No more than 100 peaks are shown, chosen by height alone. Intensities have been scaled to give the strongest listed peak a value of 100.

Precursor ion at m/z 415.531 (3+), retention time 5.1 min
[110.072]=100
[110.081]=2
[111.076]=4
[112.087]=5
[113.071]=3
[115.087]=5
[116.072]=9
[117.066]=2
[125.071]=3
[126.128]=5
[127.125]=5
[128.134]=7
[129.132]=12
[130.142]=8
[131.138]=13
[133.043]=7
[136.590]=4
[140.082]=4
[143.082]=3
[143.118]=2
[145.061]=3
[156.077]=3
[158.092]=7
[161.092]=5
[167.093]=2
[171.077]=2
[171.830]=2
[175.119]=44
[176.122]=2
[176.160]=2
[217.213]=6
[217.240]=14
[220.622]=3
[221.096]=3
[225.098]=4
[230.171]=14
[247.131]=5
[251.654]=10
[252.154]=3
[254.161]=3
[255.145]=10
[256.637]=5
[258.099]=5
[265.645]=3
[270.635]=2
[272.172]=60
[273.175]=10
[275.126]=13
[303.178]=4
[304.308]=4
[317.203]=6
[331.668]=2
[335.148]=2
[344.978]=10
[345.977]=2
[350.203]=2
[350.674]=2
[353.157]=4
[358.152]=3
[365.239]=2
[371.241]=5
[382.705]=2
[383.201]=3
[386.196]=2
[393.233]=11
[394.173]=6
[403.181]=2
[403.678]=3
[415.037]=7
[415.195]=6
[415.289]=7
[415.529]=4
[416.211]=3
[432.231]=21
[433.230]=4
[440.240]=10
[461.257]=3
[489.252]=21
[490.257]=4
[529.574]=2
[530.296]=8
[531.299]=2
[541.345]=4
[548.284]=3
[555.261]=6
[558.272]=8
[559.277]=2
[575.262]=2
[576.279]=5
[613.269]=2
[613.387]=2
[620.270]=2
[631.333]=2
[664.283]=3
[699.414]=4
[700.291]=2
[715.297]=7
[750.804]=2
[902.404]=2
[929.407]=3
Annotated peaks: 175.119 y1 +R, 303.178 y2 +Q, 440.240 y3 +H, 220.622 y3++, 555.261 y4 +D, 715.297 y5 +C[Carbamidomethyl], 358.152 y5++, 393.233 b1 +[TMT6plex]-Y, 530.296 b2 +H, 265.645 b2++, 403.181 b4++ +C[Carbamidomethyl]D, 158.092 y1-NH3, 394.173 b4-H2O++, 365.239 a1, 415.529 precursor+++, 110.072 imm H, 112.087 imm R-NH3, 133.043 imm C(cam), 230.171 cleaved tag, 126.128 reporter ion, 127.125 reporter ion, 128.134 reporter ion, 129.132 reporter ion, 130.142 reporter ion, 131.138 reporter ion, 111.076 imm H isotope, 176.122 y1 isotope, 531.299 b2 isotope
Candidate sequences:
1. [TMT6plex]-YHC[Carbamidomethyl]DHQR 99%
PTMs: a TMT 6/10/11-plex tag on the N-terminus and carbamidomethylation on C3; Intensity explained: 44%; Backbone bonds with an ion: 6 of 6; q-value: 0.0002; Measured neutral mass: 1243.571 Da; Residues the ladder does not order: none

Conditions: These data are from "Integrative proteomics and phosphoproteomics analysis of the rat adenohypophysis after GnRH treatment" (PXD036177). The sample analysed here came from Rattus norvegicus. Sample details: material: adenohypophysis; multiplexed conditions: negative control and GnRH (gonadorelin) treated. The proteins had been digested by trypsin. Acquisition: HCD on Q Exactive HF.